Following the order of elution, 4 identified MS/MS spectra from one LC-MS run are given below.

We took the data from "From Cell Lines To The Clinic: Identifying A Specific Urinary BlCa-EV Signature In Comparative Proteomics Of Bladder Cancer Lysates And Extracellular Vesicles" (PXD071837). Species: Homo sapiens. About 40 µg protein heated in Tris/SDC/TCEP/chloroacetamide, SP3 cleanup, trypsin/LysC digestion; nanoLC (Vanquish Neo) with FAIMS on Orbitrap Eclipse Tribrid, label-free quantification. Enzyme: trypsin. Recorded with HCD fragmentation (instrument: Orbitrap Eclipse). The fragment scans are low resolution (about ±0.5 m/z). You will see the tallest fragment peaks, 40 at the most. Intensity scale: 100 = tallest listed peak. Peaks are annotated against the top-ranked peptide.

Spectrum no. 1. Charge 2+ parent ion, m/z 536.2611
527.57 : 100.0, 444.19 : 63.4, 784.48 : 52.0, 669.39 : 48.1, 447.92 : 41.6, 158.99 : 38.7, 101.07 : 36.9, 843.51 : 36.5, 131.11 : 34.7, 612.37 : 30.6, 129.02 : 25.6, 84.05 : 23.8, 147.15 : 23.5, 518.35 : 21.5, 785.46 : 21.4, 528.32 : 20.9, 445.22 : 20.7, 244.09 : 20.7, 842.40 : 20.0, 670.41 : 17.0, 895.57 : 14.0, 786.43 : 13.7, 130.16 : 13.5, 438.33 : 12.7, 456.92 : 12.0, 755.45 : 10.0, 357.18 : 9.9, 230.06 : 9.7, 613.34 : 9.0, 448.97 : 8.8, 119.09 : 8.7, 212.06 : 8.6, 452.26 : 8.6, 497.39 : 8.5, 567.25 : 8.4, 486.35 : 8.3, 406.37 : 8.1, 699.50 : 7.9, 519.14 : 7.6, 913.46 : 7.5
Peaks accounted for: precursor-H2O^2 527.57, a1 101.07, y1 147.15, y7 842.40, y3 438.33, y6 755.45, b4-NH3 357.18, b2 230.06, b2-H2O 212.06, y4 567.25
Potential peptides:
* QTSGMEYKK 85%
* SAQDGPAPAEK with an M+1 precursor 5%
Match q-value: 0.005
Measured neutral mass: 1070.508 Da

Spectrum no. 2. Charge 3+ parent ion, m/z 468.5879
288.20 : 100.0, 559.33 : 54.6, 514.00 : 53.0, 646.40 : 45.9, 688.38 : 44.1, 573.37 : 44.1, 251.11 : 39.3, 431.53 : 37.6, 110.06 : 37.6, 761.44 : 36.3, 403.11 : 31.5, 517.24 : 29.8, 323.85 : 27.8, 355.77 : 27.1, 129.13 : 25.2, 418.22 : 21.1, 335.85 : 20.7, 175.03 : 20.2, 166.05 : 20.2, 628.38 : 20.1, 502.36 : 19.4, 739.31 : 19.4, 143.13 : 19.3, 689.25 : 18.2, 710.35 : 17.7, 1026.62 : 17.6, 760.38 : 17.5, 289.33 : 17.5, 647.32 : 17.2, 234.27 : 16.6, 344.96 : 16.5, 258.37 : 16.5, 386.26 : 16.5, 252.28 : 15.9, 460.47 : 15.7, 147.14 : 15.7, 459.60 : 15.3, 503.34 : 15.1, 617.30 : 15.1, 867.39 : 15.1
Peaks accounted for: b6 688.38, y5 517.24, y1-H2O 129.13, y4 418.22, b6-H2O^2 335.85, y6-NH3 628.38, b6+i 689.25, b6^2 344.96, y1 147.14, b5 617.30
Potential peptides:
* TREETAAQVASLK 98%
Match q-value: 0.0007
Measured neutral mass: 1402.742 Da

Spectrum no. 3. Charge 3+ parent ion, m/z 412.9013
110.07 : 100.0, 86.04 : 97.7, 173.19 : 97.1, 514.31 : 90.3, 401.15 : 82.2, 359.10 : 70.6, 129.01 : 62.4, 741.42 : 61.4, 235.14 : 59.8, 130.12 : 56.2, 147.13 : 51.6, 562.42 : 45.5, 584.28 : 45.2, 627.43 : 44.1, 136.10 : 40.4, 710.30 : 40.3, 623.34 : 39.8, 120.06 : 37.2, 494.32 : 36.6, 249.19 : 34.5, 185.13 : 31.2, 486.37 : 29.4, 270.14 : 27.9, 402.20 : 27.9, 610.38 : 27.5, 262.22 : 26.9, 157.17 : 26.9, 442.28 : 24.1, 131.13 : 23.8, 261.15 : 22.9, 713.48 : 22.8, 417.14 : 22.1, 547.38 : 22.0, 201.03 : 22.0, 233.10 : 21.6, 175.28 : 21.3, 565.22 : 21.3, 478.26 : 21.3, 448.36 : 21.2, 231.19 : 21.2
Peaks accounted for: imm(H) 110.07, imm(L/I) 86.04, b4 514.31, b3 401.15, y3 359.10, a1 or y1-H2O 129.01, b6 741.42, y1 147.13, b5 627.43, b2 270.14, b3+i 402.20, y5 610.38, y2 262.22, b3^2 201.03, y4-H2O 478.26
Potential peptides:
* RIMLLNHPDK 99%
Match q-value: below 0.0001
Measured neutral mass: 1235.682 Da

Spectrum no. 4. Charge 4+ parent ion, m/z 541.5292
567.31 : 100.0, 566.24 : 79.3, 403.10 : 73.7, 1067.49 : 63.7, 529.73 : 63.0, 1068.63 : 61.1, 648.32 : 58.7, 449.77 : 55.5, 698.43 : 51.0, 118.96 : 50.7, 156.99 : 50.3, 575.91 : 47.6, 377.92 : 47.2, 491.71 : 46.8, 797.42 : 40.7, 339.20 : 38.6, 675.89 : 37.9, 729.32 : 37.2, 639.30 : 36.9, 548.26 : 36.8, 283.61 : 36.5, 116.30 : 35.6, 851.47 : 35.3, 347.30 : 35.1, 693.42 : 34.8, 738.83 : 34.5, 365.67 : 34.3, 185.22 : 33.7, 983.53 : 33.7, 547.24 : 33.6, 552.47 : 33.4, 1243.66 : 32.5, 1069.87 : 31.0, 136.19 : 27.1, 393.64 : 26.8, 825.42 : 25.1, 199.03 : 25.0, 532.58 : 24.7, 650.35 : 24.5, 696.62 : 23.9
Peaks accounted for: y4 566.24, y3 403.10, b10 1067.49, y12^2 648.32, b14^2 698.43, y1-H2O 156.99, b7 797.42, b3 339.20, y4^2 283.61, y9 983.53, imm(Y) 136.19, y7 825.42
Potential peptides:
* LPQLVDMAAQIASGMAYVER 90%
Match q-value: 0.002
Measured neutral mass: 2162.088 Da